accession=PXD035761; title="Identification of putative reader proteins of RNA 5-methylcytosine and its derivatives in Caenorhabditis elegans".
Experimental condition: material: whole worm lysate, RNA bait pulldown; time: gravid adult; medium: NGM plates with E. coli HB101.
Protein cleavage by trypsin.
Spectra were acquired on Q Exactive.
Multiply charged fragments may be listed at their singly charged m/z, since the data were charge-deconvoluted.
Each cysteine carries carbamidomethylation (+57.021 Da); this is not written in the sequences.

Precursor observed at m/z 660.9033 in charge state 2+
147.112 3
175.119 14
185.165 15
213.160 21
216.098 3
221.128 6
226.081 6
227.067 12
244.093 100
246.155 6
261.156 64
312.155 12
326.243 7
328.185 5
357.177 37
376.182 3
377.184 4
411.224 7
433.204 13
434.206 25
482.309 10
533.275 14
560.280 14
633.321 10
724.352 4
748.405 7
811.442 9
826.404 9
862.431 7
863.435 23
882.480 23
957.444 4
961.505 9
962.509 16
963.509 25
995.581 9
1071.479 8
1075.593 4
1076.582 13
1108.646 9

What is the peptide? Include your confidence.
LVIIANNTPPLR 0.99

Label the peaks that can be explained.
  175.119 y1
  482.309 y4
  811.442 y7
  882.480 y8
  1108.646 y10
  213.160 b2
  326.243 b3
  185.165 a2